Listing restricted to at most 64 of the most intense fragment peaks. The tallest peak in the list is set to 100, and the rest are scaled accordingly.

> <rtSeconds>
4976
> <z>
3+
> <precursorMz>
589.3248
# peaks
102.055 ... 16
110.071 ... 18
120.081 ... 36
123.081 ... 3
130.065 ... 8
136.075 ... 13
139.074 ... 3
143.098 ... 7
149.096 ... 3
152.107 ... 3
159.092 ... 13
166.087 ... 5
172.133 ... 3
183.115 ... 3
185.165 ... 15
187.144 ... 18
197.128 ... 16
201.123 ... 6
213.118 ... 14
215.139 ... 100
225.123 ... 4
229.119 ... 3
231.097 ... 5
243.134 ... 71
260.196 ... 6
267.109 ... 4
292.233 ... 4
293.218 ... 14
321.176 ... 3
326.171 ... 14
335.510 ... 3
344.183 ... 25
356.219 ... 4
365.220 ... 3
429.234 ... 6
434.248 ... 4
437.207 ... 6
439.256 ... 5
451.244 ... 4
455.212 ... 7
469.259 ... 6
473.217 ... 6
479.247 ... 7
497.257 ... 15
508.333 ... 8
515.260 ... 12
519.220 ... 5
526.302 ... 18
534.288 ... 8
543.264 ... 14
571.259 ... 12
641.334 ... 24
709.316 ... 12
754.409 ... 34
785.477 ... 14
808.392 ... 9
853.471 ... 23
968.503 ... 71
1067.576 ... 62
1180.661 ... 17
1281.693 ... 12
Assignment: LELETLVDVIDHELK
Confidence: 0.99
Formula: C79H132N18O27
Precursor error: +0.9 ppm
Backbone bonds with an ion: 11 of 14
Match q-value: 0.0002
Precursor neutral mass: 1764.953 Da
Fragment matches:
y2 260.196
y4 526.302
y5 641.334
y6 754.409
y7 853.471
y8 968.503
y9 1067.576
y9^2+ 534.288
y10 1180.661
y11 1281.693
b2 243.134
b3 356.219
b2-H2O 225.123
a2 215.139
int ID-CO 201.123
int ID 229.119
int ET 231.097
int HE 267.109
int LET-H2O 326.171
int LET 344.183
int TLVD 429.234
Imm-E 102.055
Imm-H 110.071

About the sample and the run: The protein sample was treated with trypsin for digestion.